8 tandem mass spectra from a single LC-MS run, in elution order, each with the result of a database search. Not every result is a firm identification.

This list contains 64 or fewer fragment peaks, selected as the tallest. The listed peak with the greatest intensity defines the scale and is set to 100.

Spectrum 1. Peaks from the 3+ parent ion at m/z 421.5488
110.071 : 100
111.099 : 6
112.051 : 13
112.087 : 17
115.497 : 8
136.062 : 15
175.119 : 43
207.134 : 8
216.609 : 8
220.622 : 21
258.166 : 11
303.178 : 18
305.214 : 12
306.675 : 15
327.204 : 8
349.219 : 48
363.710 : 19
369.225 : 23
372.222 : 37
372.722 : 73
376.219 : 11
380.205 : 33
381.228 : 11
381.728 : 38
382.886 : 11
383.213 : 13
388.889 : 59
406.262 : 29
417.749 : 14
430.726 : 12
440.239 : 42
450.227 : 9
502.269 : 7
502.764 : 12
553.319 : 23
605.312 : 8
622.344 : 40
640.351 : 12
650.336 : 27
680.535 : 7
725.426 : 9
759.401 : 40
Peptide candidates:
1) (+304.21)-THS(+79.97)LHQR [high, 99%]
Precursor error: -0.6 ppm
Explained intensity: 51%
Order taken from the database: H2-S3
Peaks accounted for:
* 175.119 = y1 +R
* 303.178 = y2 +Q
* 440.239 = y3 +H
* 220.622 = y3(2+)
* 553.319 = y4 +L
* 406.262 = b1 +(+304.21)-T
* 622.344 = y5-98
* 759.401 = y6-98
* 380.205 = y6-98(2+)
* 306.675 = b3-98(2+)
* 725.426 = b4-98
* 388.889 = prec-98(3+)
* 110.071 = H immonium
* 112.087 = R-17 immonium
* 305.214 = cleaved tag

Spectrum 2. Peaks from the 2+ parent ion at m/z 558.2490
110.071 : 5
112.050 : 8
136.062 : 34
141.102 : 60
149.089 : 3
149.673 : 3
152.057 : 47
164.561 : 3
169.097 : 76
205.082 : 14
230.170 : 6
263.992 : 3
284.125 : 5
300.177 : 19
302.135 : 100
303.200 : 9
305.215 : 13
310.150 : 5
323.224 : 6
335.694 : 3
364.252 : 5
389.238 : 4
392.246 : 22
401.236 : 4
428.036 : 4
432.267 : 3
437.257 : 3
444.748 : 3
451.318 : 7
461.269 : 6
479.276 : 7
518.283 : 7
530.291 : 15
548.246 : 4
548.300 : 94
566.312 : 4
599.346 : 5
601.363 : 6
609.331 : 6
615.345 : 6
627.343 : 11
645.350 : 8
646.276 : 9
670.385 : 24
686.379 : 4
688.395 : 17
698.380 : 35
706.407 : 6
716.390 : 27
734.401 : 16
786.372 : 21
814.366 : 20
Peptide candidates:
1) (+304.21)-SSS(+79.97)PAPAD [high, 98%]
Precursor error: -3.0 ppm
Explained intensity: 42%
Cleavage: one end was not made by the enzyme
Order taken from the database: P4-A5, A7-D8
Peaks accounted for:
* 205.082 = y2 +AD
* 302.135 = y3 +P
* 392.246 = b1 +(+304.21)-S
* 479.276 = b2 +S
* 646.276 = b3 +S(+79.97)
* 814.366 = b5 +PA
* 284.125 = y3-18
* 461.269 = b2-18
* 548.300 = b3-98
* 645.350 = b4-98
* 716.390 = b5-98
* 364.252 = a1
* 786.372 = a5
* 305.215 = cleaved tag

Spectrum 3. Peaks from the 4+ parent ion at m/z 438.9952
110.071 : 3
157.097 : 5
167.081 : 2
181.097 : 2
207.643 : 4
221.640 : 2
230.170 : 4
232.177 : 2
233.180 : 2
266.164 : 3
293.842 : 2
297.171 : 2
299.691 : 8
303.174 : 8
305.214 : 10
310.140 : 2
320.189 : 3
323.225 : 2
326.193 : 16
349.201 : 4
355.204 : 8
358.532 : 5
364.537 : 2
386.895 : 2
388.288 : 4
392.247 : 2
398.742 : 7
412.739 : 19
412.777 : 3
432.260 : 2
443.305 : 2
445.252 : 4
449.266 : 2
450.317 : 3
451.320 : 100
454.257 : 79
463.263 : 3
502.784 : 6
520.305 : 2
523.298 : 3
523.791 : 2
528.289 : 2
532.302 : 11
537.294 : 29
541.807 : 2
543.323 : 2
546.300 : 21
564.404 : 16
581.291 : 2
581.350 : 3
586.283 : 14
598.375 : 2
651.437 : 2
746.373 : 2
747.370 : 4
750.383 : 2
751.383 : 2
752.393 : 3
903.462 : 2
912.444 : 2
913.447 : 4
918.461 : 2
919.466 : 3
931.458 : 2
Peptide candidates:
1) (+304.21)-HRPET(+79.97)PSIK(+304.21) [high, 98%]
Precursor error: -3.6 ppm
Explained intensity: 60%
Cleavage: one end was not made by the enzyme
Order taken from the database: P3-E4, T5-P6
Peaks accounted for:
* 451.320 = y1 +K(+304.21)
* 564.404 = y2 +I
* 651.437 = y3 +S
* 221.640 = b1(2+) +(+304.21)-H
* 598.375 = b2 +R
* 299.691 = b2(2+)
* 412.739 = b4(2+) +PE
* 581.350 = b2-17
* 454.257 = b5-98(2+)
* 502.784 = b6-98(2+)
* 546.300 = b7-98(2+)
* 586.283 = b7-18(2+)
* 110.071 = H immonium
* 305.214 = cleaved tag

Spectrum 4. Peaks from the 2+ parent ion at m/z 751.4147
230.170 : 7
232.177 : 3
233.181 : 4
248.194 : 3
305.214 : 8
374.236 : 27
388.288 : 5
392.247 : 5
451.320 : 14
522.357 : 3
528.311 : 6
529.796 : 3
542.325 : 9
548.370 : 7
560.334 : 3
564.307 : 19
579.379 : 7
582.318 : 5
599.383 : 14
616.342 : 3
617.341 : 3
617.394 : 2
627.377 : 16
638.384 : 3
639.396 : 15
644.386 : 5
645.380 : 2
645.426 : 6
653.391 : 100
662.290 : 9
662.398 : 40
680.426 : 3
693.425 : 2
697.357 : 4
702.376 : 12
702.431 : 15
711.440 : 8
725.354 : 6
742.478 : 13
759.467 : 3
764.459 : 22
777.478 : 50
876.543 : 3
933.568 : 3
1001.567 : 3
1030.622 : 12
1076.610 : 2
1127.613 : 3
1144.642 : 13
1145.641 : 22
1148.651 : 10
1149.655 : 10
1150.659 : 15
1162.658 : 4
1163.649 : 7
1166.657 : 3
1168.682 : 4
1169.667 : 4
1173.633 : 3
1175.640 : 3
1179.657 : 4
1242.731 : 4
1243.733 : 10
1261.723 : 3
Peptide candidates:
1) (+304.21)-S(+79.97)PGVPTGAK(+304.21) [high, 99%]
Precursor error: -3.3 ppm
Explained intensity: 24%
Cleavage: one end was not made by the enzyme
Order taken from the database: none
Peaks accounted for:
* 451.320 = y1 +K(+304.21)
* 522.357 = y2 +A
* 579.379 = y3 +G
* 680.426 = y4 +T
* 777.478 = y5 +P
* 876.543 = y6 +V
* 933.568 = y7 +G
* 1030.622 = y8 +P
* 725.354 = b4
* 759.467 = y5-18
* 528.311 = b3-98
* 627.377 = b4-98
* 697.357 = a4
* 702.431 = prec-98(2+)
* 305.214 = cleaved tag

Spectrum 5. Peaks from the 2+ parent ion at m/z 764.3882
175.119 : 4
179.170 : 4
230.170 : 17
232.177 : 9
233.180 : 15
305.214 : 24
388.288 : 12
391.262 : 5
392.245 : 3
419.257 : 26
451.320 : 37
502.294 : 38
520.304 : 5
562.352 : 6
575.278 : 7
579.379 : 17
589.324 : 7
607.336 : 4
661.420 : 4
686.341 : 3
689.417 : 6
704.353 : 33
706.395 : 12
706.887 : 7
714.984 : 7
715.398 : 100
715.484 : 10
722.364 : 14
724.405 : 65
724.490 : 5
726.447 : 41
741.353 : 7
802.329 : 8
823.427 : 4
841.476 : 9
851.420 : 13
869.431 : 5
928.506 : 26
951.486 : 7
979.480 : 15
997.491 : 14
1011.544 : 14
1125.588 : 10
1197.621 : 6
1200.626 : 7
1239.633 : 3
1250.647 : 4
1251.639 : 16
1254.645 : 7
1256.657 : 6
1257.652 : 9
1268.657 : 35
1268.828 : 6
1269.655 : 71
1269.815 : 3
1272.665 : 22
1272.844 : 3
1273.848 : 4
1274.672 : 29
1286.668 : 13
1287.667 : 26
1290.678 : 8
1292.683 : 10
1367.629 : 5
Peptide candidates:
1) (+304.21)-NT(+79.97)SDFQK(+304.21) [medium, 65%]
2) (+304.21)-NTS(+79.97)DFQK(+304.21) [very low, 35%]
Peaks accounted for (best match):
* 451.320 = y1 +K(+304.21)
* 579.379 = y2 +Q
* 726.447 = y3 +F
* 841.476 = y4 +D
* 928.506 = y5 +S
* 419.257 = b1 +(+304.21)-N
* 802.329 = b4 +T(+79.97)SD
* 562.352 = y2-17
* 1011.544 = y6-98
* 502.294 = b2-98
* 589.324 = b3-98
* 704.353 = b4-98
* 851.420 = b5-98
* 979.480 = b6-98
* 391.262 = a1
* 715.398 = prec-98(2+)
* 305.214 = cleaved tag

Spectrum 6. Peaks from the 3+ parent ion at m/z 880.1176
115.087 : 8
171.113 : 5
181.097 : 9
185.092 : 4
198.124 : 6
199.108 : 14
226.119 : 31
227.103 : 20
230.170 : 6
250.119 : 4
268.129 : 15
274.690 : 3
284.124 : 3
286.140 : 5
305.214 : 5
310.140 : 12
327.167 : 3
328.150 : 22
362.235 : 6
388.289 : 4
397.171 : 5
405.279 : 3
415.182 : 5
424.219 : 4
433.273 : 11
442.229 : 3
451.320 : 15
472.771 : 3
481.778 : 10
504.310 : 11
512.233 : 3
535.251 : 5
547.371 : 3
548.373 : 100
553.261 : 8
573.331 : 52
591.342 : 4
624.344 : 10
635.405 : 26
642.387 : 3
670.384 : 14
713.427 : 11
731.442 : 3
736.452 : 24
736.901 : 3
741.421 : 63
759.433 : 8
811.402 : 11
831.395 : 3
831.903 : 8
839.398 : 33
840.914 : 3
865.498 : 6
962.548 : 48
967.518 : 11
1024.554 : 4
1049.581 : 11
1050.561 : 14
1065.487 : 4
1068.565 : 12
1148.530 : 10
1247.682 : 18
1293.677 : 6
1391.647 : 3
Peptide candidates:
1) (+304.21)-GAAS(+79.97)PAPETPQPTSPETSPK(+304.21) [high, 99%]
Precursor error: +4.8 ppm
Explained intensity: 87%
Cleavage: one end was not made by the enzyme
Order taken from the database: S4-A6, P7-E8, P10-Q11, P12-T13
Peaks accounted for:
* 451.320 = y1 +K(+304.21)
* 548.373 = y2 +P
* 274.690 = y2(2+)
* 635.405 = y3 +S
* 736.452 = y4 +T
* 865.498 = y5 +E
* 962.548 = y6 +P
* 481.778 = y6(2+)
* 1049.581 = y7 +S
* 1247.682 = y9 +PT
* 624.344 = y9(2+)
* 736.901 = y11(2+) +PQ
* 362.235 = b1 +(+304.21)-G
* 433.273 = b2 +A
* 504.310 = b3 +A
* 839.398 = b6 +S(+79.97)PA
* 1065.487 = b8 +PE
* 1391.647 = b11 +TPQ
* 472.771 = y6-18(2+)
* 573.331 = b4-98
* 670.384 = b5-98
* 741.421 = b6-98
* 967.518 = b8-98
* 1068.565 = b9-98
* 1148.530 = b9-18
* 1293.677 = b11-98
* 405.279 = a2
* 811.402 = a6
* 171.113 = int TP-28
* 181.097 = int TP-18
* 185.092 = int SP
* 198.124 = int PQ-28
* 199.108 = int TP
* 226.119 = int PQ
* 227.103 = int PE
* 268.129 = int PTS-18
* 286.140 = int PTS
* 310.140 = int PET-18
* 327.167 = int TPQ
* 328.150 = int PET
* 415.182 = int TSPE
* 424.219 = int TPQP
* 512.233 = int PTSPE
* 553.261 = int PETPQ
* 305.214 = cleaved tag

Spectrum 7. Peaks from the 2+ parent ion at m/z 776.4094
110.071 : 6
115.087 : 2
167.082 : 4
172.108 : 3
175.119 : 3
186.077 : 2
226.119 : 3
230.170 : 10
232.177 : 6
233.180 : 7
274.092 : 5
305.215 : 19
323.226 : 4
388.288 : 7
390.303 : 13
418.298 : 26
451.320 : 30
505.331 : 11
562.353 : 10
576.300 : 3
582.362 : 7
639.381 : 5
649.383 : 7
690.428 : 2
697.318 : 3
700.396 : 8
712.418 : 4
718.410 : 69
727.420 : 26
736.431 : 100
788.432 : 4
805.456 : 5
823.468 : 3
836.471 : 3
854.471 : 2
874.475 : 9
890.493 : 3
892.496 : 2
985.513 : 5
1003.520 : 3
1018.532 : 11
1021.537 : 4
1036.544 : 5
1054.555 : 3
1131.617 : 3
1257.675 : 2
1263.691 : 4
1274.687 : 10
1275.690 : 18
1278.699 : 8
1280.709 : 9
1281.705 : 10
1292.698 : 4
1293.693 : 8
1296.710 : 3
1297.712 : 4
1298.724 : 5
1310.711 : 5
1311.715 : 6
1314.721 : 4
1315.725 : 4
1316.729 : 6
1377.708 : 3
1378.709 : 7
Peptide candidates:
1) (+304.21)-LSGSS(+79.97)PGMK(+304.21) [high, 98%]
Precursor error: +1.1 ppm
Explained intensity: 57%
Cleavage: one end was not made by the enzyme
Order taken from the database: none
Peaks accounted for:
* 451.320 = y1 +K(+304.21)
* 582.362 = y2 +M
* 639.381 = y3 +G
* 736.431 = y4 +P
* 418.298 = b1 +(+304.21)-L
* 505.331 = b2 +S
* 562.353 = b3 +G
* 649.383 = b4 +S
* 805.456 = y5-98
* 892.496 = y6-98
* 1036.544 = y8-98
* 718.410 = b5-98
* 1003.520 = b8-98
* 390.303 = a1
* 727.420 = prec-98(2+)
* 305.215 = cleaved tag

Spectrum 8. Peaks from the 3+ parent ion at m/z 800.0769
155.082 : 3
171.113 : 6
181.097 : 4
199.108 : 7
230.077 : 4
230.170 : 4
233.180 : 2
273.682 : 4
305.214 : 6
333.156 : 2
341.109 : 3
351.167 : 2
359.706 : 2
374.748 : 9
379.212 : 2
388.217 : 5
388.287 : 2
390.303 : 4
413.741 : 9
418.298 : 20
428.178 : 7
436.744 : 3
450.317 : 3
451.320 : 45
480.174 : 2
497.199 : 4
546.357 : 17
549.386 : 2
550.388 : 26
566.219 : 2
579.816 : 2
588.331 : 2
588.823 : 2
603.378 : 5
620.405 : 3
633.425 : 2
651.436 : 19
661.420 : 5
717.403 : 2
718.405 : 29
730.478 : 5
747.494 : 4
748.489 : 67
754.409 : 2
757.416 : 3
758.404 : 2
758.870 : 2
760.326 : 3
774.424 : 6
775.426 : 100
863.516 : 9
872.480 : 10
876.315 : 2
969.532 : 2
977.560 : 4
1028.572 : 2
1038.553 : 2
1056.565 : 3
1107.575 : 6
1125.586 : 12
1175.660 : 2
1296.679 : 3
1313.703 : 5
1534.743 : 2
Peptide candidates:
1) (+304.21)-LQGDGPPSS(+79.97)PTNDPTVK(+304.21) [fairly high, 95%]
Precursor error: +0.6 ppm
Explained intensity: 82%
Cleavage: one end was not made by the enzyme
Order taken from the database: P10-T11
Peaks accounted for:
* 451.320 = y1 +K(+304.21)
* 550.388 = y2 +V
* 651.436 = y3 +T
* 748.489 = y4 +P
* 374.748 = y4(2+)
* 863.516 = y5 +D
* 977.560 = y6 +N
* 1175.660 = y8 +PT
* 588.331 = y8(2+)
* 418.298 = b1 +(+304.21)-L
* 546.357 = b2 +Q
* 603.378 = b3 +G
* 718.405 = b4 +D
* 775.426 = b5 +G
* 872.480 = b6 +P
* 969.532 = b7 +P
* 1056.565 = b8 +S
* 633.425 = y3-18
* 730.478 = y4-18
* 579.816 = y8-17(2+)
* 757.416 = b5-18
* 758.404 = b5-17
* 1038.553 = b8-18
* 1125.586 = b9-98
* 390.303 = a1
* 1028.572 = a8
* 155.082 = int GP
* 171.113 = int PT-28
* 181.097 = int PT-18
* 199.108 = int PT
* 230.077 = int ND
* 428.178 = int PTND
* 305.214 = cleaved tag

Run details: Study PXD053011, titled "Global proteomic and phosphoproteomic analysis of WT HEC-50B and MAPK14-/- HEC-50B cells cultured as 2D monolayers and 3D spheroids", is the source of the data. The sample comes from Homo sapiens. Recorded for this sample: strain: HEC-50B; material: cells; time: 12 days culture; extract: phosphopeptides (Fe-NTA enrichment); mixed conditions: wild type and MAPK14 knockout, 2D monolayer and 3D spheroid; fraction: 2. Cleaved with trypsin. The spectra come from Orbitrap Exploris 480, and fragmentation was by HCD.